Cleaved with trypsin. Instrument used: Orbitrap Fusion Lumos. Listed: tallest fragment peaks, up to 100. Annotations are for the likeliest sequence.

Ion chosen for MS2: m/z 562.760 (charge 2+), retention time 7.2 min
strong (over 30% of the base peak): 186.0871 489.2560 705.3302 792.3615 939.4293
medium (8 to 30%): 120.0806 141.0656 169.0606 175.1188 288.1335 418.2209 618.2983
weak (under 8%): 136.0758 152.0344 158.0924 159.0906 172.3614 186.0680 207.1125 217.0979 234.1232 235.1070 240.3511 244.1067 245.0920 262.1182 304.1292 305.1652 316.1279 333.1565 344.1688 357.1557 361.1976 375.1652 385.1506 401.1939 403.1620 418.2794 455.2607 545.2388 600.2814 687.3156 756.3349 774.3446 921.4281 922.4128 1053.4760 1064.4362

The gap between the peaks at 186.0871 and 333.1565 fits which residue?
They sit 147.0694 apart, and that matches phenylalanine (F) (residue mass 147.0684).

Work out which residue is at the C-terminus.
The residue is arginine (R).

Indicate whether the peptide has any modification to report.
None to report.

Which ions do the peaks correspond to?
120.0806 [Imm-F] | 158.0924 [a2] | 159.0906 [Imm-W] | 169.0606 [b2-NH3] | 175.1188 [y1] | 186.0871 [b2] | 207.1125 [int FS-CO] | 217.0979 [int FS-H2O] | 234.1232 [int NF-CO] | 235.1070 [int FS] | 244.1067 [int GW] | 262.1182 [int NF] | 316.1279 [b3-NH3] | 333.1565 [b3] | 344.1688 [y2-NH3] | 361.1976 [y2] | 401.1939 [y3-NH3] | 403.1620 [b4-NH3] | 418.2209 [y3] | 489.2560 [y4] | 618.2983 [y5] | 687.3156 [y6-H2O] | 705.3302 [y6] | 774.3446 [y7-H2O] | 792.3615 [y7] | 921.4281 [y8-H2O] | 939.4293 [y8] | 1053.4760 [y9]

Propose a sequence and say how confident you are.
ANFSSEAGWR
Assignment confidence: confident